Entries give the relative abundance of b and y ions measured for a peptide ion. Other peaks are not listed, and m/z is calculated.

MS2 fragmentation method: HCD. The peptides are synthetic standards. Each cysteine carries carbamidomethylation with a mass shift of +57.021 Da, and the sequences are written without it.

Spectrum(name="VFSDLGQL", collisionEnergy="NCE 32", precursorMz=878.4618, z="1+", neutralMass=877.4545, mz_values=[247.144,260.160,317.182,334.176,449.203,545.293,562.287,619.309,747.367], intensity_values=[96,24,12,23,100,10,29,23,16], ion=["b2","y2","y3","b3","b4","y5","b5","b6","b7"])

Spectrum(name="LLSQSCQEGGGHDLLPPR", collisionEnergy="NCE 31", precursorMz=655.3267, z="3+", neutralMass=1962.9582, mz_values=[175.119,227.175,272.172,314.207,369.224,424.243,482.309,509.775,595.393,638.326,710.420,718.341,761.857,817.387,825.886,847.478,869.402,904.500,925.944,961.521,1018.543,1147.585,1275.644,1369.580], intensity_values=[8,26,5,5,100,3,11,9,10,6,10,15,43,13,4,5,42,5,3,5,19,9,3,10], ion=["y1","b2","y2","b3","y3","y7++","y4","y10++","y5","y12++","y6","y13++","y14++","b7","y15++","y7","y16++","y8","y17++","y9","y10","y11","y12","b13"])

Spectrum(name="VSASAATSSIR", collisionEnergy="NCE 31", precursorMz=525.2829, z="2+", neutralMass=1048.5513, mz_values=[175.119,187.108,258.145,288.203,345.177,375.235,396.714,416.214,432.233,462.267,475.749,487.251,563.315,634.352,705.389,792.421,863.458,950.490], intensity_values=[6,48,7,2,8,7,5,5,3,24,2,3,59,100,60,91,86,53], ion=["y1","b2","b3","y2","b4","y3","y8++","b5","y9++","y4","y10++","b6","y5","y6","y7","y8","y9","y10"])

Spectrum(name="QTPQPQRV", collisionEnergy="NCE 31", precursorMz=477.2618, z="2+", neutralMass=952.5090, mz_values=[230.114,250.153,274.187,327.166,362.709,402.246,413.233,418.722,499.299,627.357,724.410,825.458], intensity_values=[10,2,3,3,22,2,2,4,87,9,100,2], ion=["b2","y4++","y2","b3","y6++","y3","y7++","b7++","y4","y5","y6","y7"])

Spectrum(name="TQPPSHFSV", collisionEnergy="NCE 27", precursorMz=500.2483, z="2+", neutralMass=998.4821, mz_values=[205.118,230.114,385.695,673.330,770.383], intensity_values=[3,39,26,5,100], ion=["y2","b2","y7++","y6","y7"])

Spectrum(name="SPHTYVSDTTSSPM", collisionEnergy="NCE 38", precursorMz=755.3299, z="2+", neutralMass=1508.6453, mz_values=[150.058,185.092,247.111,322.151,334.143,423.199,444.198,586.262,685.330,772.362,887.389,988.437], intensity_values=[3,6,100,6,6,5,2,5,8,2,5,2], ion=["y1","b2","y2","b3","y3","b4","b8++","b5","b6","b7","b8","b9"])

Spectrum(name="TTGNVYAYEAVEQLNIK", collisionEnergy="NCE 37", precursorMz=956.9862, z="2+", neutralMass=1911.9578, mz_values=[147.113,203.103,260.124,260.197,374.167,374.240,473.235,487.324,615.382,744.425,914.531,1043.573,1206.636,1277.674,1440.737], intensity_values=[43,100,16,39,74,75,52,55,31,45,28,28,31,28,24], ion=["y1","b2","b3","y2","b4","y3","b5","y4","y5","y6","y8","y9","y10","y11","y12"])

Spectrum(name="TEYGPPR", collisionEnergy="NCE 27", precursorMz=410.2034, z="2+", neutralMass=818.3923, mz_values=[175.119,213.627,231.098,272.172,295.158,369.224,426.246,589.309,718.352], intensity_values=[3,2,38,6,5,11,37,100,5], ion=["y1","y4++","b2","y2","y5++","y3","y4","y5","y6"])

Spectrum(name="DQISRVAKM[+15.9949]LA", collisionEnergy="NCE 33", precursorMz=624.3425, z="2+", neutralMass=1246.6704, mz_values=[203.139,244.093,300.659,350.174,357.177,385.711,444.209,446.258,449.759,478.269,502.800,523.277,549.307,566.829,579.819,600.310,699.378,770.416,804.476,891.508,898.510,1004.592,1045.546], intensity_values=[20,100,1,17,9,1,1,1,5,9,5,45,4,7,16,13,9,28,2,11,76,8,4], ion=["y2","b2","b5++","y3","b3","b7++","b4","y8++","b8++","y4","y9++","b9++","y5","y10++","b10++","b5","b6","b7","y7","y8","b8","y9","b9"])